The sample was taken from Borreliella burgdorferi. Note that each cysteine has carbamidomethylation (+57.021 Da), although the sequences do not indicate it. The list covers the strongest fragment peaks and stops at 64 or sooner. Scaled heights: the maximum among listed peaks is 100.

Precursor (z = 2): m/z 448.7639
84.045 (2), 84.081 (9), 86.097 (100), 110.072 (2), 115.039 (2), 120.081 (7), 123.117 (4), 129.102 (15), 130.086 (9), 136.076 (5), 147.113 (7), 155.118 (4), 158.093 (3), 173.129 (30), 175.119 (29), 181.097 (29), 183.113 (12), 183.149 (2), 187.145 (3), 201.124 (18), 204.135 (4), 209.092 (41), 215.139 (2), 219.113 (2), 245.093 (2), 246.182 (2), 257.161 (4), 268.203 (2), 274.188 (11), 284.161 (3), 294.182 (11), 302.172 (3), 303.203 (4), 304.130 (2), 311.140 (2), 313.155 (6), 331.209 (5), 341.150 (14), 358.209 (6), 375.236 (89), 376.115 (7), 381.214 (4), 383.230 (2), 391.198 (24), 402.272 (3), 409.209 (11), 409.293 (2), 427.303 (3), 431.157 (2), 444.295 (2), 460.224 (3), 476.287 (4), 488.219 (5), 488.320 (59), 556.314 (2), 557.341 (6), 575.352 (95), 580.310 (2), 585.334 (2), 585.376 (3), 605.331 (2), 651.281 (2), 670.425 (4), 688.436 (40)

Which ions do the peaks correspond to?
y1 (147.113); y2 (294.182); y3 (409.209); b3 (375.236); b4 (488.320); b5^2+ (302.172); y1-H2O (129.102); y1-NH3 (130.086); y3-H2O (391.198); b3-NH3 (358.209); b5-H2O (585.334); imm. K-NH3 (84.081); imm. L/I (86.097); imm. F (120.081)

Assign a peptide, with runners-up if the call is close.
1. VKFIN(deam)FK	fairly high, 90%

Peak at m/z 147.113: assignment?
You are looking at y1 at m/z 147.113, which corresponds to the last residue (K), charge 1+.

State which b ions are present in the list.
b3, b4 and b5.